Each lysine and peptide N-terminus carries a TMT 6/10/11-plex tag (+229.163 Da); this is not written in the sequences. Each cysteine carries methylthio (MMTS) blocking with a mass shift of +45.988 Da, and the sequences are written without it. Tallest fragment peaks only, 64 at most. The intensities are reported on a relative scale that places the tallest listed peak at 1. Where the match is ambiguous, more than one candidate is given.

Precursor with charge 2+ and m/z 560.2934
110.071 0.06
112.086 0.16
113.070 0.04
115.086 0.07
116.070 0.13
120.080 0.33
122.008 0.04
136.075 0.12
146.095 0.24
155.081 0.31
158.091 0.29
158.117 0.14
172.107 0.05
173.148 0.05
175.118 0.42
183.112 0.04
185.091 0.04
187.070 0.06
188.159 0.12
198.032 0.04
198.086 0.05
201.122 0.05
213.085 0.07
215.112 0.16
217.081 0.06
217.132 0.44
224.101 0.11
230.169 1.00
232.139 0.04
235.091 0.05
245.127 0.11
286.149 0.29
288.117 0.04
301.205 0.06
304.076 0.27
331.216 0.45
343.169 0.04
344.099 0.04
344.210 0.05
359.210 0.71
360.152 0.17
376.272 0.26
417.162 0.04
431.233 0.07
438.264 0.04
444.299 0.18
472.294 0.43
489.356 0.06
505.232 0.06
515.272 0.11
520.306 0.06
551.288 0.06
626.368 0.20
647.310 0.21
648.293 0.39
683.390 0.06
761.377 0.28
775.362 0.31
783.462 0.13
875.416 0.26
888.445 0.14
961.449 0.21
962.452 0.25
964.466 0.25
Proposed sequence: ELPGCLGR, near certain, 98%
Modifications: only the fixed ones | Chemical formula: C44[13C]4H83N12[15N]O13S2 | Theoretical neutral mass: 1118.5779 Da | Precursor error: -5.1 ppm | Backbone bonds with an ion: 6 of 7 | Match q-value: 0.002 | Neutral mass: 1118.572 Da | Residues the ladder does not order: P3-G4
Fragment assignments: 175.118 is y1, 232.139 is y2, 648.293 is y6, 761.377 is y7, 359.210 is b1, 472.294 is b2, 626.368 is b4, 775.362 is b5, 888.445 is b6, 158.091 is y1-NH3, 215.112 is y2-NH3, 331.216 is a1, 444.299 is a2, 551.288 is prec-H2O++, 304.076 is internal PGC, 417.162 is internal LPGC, 112.086 is imm(R-NH3), 230.169 is whole tag

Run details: The study's record names Mus musculus and Rattus norvegicus. Peptides were produced with trypsin as the protease. Spectra were acquired on Q Exactive HF.